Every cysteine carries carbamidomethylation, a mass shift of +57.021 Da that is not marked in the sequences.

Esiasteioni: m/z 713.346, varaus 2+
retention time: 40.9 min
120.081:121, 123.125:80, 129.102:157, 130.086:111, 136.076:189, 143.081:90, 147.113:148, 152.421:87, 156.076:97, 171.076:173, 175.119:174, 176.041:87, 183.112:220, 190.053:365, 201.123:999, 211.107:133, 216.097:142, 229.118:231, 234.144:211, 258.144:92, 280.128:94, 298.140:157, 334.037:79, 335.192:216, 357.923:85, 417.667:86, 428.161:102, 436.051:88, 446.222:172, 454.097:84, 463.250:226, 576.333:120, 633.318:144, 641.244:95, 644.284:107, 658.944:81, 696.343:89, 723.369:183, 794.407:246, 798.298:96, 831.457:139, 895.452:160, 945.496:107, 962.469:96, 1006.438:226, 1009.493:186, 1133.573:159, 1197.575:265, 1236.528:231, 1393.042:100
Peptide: EVSTNTAM(ox)IQTSK (very strong)
Calculated monoisotopic mass: 1424.6817 Da
Share of listed intensity explained: 55%
Bonds covered: 10 of 12
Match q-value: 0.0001
Protein match: Keratin, type I cytoskeletal 13 (KRT13, P13646)
Residues: 306-318
Organism: Homo sapiens
Matched peaks:
- 147.113: y1
- 234.144: y2
- 335.192: y3
- 463.250: y4
- 576.333: y5
- 723.369: y6
- 794.407: y7
- 895.452: y8
- 1009.493: y9
- 1197.575: y11
- 229.118: b2
- 129.102: y1-H2O
- 130.086: y1-NH3
- 446.222: y4-NH3
- 831.457: y8-CH4SO
- 945.496: y9-CH4SO
- 1133.573: y11-CH4SO
- 211.107: b2-H2O
- 298.140: b3-H2O
- 201.123: a2
- 216.097: internal-TN

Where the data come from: The origin of the sample is Homo sapiens. Experimental condition: strain: hTERT ipn02.3 2lambda Schwann cell line; material: cultured Schwann cells; genotype: NF2 knockout; clone: NF2 knockout clone 3; medium: DMEM with 10% fetal bovine serum; extract: multiplexed kinase inhibitor bead (MIB) enrichment. Digestion protease: trypsin. Fragmentation was carried out by HCD, with Q Exactive HF as the instrument.